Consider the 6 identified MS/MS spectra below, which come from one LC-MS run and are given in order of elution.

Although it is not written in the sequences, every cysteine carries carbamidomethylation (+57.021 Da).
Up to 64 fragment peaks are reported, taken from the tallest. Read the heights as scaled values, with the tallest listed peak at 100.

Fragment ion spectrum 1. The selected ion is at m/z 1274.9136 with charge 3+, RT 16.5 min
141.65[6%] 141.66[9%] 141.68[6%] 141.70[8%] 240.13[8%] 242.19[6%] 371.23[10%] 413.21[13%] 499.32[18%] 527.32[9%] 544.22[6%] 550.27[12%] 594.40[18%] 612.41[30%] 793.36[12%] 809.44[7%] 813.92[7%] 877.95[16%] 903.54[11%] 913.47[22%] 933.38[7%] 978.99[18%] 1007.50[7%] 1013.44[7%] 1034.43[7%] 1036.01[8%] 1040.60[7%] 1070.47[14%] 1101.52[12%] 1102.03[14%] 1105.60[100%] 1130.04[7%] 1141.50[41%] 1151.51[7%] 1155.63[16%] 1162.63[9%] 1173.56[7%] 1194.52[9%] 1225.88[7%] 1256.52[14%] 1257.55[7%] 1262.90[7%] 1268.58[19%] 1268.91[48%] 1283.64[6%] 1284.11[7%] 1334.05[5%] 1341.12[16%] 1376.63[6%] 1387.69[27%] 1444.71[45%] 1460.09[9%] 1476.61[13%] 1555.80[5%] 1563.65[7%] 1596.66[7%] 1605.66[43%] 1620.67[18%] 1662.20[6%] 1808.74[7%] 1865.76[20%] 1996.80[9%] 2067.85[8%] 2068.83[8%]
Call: IKEKLPGHHDQSGQAQAMGGMGSGYDAGGYGGEHHEK isolated at M+1, 99%
Elemental formula: C160H241N51O55S2; Matched intensity: 65%; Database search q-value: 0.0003; Order taken from the database: I1-K2, P6-H8, Q11-Q14, G24-Y25, G29-Y30, G31-E33, H35-K37
Ions assigned:
* 1268.91 = p-NH3^3
* 1605.66 = y32^2
* 1141.50 = y11
* 612.41 = b5
* 913.47 = b17^2
* 1865.76 = y19
* 1268.58 = p-H2O^3
* 499.32 = b4
* 1620.67 = y16
* 594.40 = b5-H2O
* 978.99 = b18^2
* 877.95 = b16^2
* 1341.12 = b26^2
* 1155.63 = b10
* 1070.47 = y10
* 1256.52 = y12
* 413.21 = y3
* 1476.61 = y14
* 550.27 = y4
* 793.36 = y7
* 903.54 = b8
* 371.23 = b3
* 1460.09 = y29^2
* 1996.80 = y20
* 1036.01 = b20^2
* 2067.85 = y21
* 1596.66 = y32-H2O^2
* 1013.44 = y9
* 1007.50 = b19^2
* 1034.43 = y21^2
* 1808.74 = y18
* 1563.65 = y15
* 1040.60 = b9
* 1173.56 = b23^2
* 933.38 = y19^2
* 1130.04 = b22^2
* 813.92 = b15^2
* 1662.20 = y33^2
* 544.22 = internal-PGHHD
* 242.19 = b2
* 1376.63 = b27^2
* 1334.05 = y27^2
* 1555.80 = b14

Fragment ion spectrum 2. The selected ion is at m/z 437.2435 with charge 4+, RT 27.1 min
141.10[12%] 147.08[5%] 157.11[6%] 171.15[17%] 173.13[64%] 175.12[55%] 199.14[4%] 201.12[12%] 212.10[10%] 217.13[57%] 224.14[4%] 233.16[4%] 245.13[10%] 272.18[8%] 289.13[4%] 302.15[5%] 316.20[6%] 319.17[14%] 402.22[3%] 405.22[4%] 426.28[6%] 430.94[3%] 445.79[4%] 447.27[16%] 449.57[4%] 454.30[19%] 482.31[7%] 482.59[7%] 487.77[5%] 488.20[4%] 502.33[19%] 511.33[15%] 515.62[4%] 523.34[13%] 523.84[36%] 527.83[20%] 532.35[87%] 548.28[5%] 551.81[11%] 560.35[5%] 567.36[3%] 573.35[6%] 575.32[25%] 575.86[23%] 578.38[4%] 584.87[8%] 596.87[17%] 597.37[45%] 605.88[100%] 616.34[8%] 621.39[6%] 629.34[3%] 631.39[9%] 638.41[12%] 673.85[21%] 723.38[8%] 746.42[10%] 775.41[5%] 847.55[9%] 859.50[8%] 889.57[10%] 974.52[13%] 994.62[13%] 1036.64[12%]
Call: SIVVDEKDLDALKGSR isolated at M+1, 99%
Elemental formula: C74H129N21O27; Matched intensity: 31%; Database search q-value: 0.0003; Order taken from the database: S1-I2, G14-S15
Ions assigned:
* 173.13 = a2
* 175.12 = y1
* 673.85 = y12^2
* 447.27 = y4
* 319.17 = y3
* 974.52 = y9
* 201.12 = b2
* 551.81 = y10^2
* 746.42 = y7
* 631.39 = y6
* 616.34 = y11^2
* 859.50 = y8
* 723.38 = y13^2
* 482.59 = y13^3
* 157.11 = y1-H2O
* 316.20 = y6^2
* 302.15 = y3-NH3
* 560.35 = y5
* 487.77 = y9^2
* 515.62 = y14^3
* 449.57 = y12^3
* 224.14 = y4^2
* 488.20 = internal-DEKD

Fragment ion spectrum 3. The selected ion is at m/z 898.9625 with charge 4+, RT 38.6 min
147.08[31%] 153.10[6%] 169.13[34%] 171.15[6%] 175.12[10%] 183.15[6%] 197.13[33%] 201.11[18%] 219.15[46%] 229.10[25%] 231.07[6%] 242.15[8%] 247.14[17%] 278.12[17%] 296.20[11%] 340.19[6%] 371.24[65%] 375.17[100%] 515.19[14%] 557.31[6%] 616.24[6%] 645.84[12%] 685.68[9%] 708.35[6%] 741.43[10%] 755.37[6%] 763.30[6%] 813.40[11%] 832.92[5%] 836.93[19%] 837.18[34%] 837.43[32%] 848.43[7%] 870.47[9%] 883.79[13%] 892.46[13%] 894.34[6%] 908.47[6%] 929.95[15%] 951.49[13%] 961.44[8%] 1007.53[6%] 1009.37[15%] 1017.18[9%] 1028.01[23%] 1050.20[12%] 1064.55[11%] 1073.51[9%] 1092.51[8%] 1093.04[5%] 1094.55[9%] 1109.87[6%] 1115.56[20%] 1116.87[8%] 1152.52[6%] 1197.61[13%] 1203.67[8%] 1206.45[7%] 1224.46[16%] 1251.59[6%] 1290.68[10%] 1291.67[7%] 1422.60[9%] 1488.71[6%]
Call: VFPVVSSDHTKPIEPVSLQDTSYGHEALADPVR isolated at M+2, 90%
Elemental formula: C160H248N42O52; Matched intensity: 41%; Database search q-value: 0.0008; Order taken from the database: V1-F2, P3-V4, S6-E14, P15-V16, S17-D20, T21-Y23, A27-L28, A29-D30, P31-V32
Ions assigned:
* 371.24 = y3
* 219.15 = a2
* 837.18 = y31^4 isotope
* 837.43 = y31^4 2nd isotope
* 1028.01 = y19^2
* 1115.56 = y31^3
* 836.93 = y31^4
* 247.14 = b2
* 929.95 = y17^2
* 1197.61 = p^3
* 1050.20 = y29^3
* 1064.55 = y10
* 296.20 = internal-PVV
* 741.43 = y7
* 175.12 = y1
* 1017.18 = y28^3
* 870.47 = y8
* 685.68 = y19^3
* 708.35 = y13^2
* 1007.53 = y9
* 340.19 = internal-PIE
* 557.31 = y5

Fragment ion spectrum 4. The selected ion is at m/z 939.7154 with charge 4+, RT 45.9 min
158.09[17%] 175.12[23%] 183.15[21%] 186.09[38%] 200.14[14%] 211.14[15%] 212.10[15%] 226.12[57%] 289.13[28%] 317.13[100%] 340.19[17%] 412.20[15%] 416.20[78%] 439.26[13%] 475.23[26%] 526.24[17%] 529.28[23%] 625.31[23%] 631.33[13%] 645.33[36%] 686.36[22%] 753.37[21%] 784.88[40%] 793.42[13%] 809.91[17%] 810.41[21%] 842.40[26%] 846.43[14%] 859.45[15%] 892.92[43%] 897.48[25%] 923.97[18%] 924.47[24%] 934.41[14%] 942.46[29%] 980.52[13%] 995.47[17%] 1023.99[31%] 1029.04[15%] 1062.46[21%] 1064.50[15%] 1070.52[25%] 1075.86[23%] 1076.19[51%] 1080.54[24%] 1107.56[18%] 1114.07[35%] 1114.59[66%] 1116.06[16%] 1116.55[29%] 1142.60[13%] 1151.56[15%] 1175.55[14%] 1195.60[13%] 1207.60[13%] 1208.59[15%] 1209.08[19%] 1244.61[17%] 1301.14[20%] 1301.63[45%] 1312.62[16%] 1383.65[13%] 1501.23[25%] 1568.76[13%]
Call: NAMVLPQWNVNANAALYVTN[Deamidated]GKAHIQMVNDNGER isolated at M+2, 90%
Elemental formula: C161H253N49O51S2; Matched intensity: 60%; Order taken from the database: N1-A2, P6-V10, N11-A12, G21-K22, M27-D30, N31-E33
Ions assigned:
* 317.13 = b3
* 416.20 = b4
* 226.12 = internal-PQ
* 1076.19 = y29^3 isotope
* 892.92 = y16^2
* 784.88 = y14^2
* 186.09 = b2
* 1023.99 = y18^2
* 942.46 = y17^2
* 1116.55 = y20^2 isotope
* 289.13 = a3
* 475.23 = y4
* 842.40 = y15^2
* 1080.54 = y19^2
* 175.12 = y1
* 529.28 = b5
* 625.31 = internal-PQWNV
* 1075.86 = y29^3
* 183.15 = internal-LP-CO
* 1062.46 = y9
* 1301.14 = y24^2
* 526.24 = internal-PQWN
* 158.09 = a2
* 1116.06 = y20^2
* 1312.62 = y11
* 211.14 = internal-LP
* 1151.56 = y21^2
* 1208.59 = y22^2
* 412.20 = internal-PQW
* 934.41 = y8
* 200.14 = internal-KA
* 1175.55 = y10
* 1568.76 = y14
* 1383.65 = y12

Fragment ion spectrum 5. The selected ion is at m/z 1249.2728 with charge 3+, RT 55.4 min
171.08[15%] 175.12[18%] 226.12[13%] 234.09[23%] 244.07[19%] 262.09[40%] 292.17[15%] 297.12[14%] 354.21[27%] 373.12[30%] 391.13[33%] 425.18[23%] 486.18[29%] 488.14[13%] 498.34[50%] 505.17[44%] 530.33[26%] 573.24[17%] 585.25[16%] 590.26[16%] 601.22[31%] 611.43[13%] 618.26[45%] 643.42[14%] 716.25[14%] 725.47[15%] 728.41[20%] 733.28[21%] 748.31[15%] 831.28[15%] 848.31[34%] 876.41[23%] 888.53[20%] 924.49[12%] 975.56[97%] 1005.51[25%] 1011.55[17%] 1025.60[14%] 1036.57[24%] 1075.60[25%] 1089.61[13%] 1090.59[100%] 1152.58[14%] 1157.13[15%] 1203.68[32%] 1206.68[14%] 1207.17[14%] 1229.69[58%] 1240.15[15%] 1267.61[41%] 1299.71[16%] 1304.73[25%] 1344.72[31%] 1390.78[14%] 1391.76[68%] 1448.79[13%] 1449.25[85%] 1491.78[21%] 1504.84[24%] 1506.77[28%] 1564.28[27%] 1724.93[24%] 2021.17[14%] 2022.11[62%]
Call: CTENLDDPSDADVYKPSLGYISTLN[Deamidated]SYNLPILR isolated at M+1, 90%
Elemental formula: C164H254N40O58S; Matched intensity: 70%; Order taken from the database: C1-T2, P8-D10, A11-D12, P16-L18, G19-Y20, P30-L32
Ions assigned:
* 1090.59 = y9
* 975.56 = y8
* 1449.25 = y26^2
* 1391.76 = y12
* 2022.11 = y18
* 498.34 = y4
* 618.26 = b5
* 505.17 = b4
* 262.09 = b2
* 848.31 = b7
* 391.13 = b3
* 1203.68 = y10
* 601.22 = b5-NH3
* 373.12 = b3-H2O
* 486.18 = internal-PSDAD
* 1506.77 = y27^2
* 1564.28 = y28^2
* 1304.73 = y11
* 1075.60 = y19^2
* 1724.93 = y15
* 1504.84 = y13
* 234.09 = a2
* 733.28 = b6
* 888.53 = y7
* 244.07 = b2-H2O
* 175.12 = y1
* 1011.55 = y18^2
* 585.25 = internal-PSDADV
* 1299.71 = y23^2
* 590.26 = a5
* 725.47 = y6
* 831.28 = b7-NH3
* 1157.13 = y20^2
* 292.17 = internal-YK
* 1206.68 = y21^2
* 716.25 = b6-NH3
* 488.14 = b4-NH3
* 611.43 = y5

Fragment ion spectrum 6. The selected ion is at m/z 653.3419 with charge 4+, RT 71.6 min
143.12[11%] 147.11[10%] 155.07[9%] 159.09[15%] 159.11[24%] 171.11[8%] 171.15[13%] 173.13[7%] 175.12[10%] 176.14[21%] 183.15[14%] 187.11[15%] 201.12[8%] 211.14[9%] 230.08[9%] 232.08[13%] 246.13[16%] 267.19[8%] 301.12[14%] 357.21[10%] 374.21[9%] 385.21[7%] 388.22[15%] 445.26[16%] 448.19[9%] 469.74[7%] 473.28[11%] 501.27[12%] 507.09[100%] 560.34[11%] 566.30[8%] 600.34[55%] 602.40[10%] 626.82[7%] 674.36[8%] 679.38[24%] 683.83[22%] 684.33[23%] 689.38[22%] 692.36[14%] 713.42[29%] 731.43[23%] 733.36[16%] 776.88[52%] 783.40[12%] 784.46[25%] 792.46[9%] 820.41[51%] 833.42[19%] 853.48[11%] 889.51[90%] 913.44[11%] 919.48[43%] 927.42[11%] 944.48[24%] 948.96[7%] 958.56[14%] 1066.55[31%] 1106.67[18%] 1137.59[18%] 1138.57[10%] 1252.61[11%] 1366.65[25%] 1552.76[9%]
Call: SKGIDVIACISVNDAFVMEAWRK isolated at M+1, 99%
Elemental formula: C115H185N31O34S2; Matched intensity: 58%; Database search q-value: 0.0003; Order taken from the database: S1-D5, A20-R22
Ions assigned:
* 600.34 = b6
* 776.88 = y13^2
* 820.41 = y6
* 919.48 = y7
* 1066.55 = y8
* 713.42 = b7
* 784.46 = b8
* 1366.65 = y11
* 944.48 = b9
* 159.11 = internal-SV-CO
* 684.33 = y11^2 isotope
* 689.38 = y5
* 683.83 = y11^2
* 833.42 = y14^2
* 1137.59 = y9
* 733.36 = y12^2
* 187.11 = internal-SV
* 159.09 = immonium W
* 301.12 = internal-NDA
* 232.08 = internal-AC
* 501.27 = b5
* 473.28 = a5
* 913.44 = y15^2
* 560.34 = y4
* 143.12 = internal-GI-CO
* 1252.61 = y10
* 147.11 = y1
* 357.21 = b7^2
* 448.19 = internal-NDAF
* 230.08 = internal-ND
* 1552.76 = y13
* 201.12 = internal-IS
* 171.11 = internal-GI
* 626.82 = y10^2
* 948.96 = y16^2
* 385.21 = internal-GIDV
* 173.13 = internal-IS-CO

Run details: The biological source of the sample is Arabidopsis thaliana. Conditions of this sample: strain: Columbia-0; material: germinating seeds; genotype: wild type; extract: total protein, chloroform/methanol precipitation, tryptic digest. Protease: trypsin. Measured on Q Exactive HF (HCD).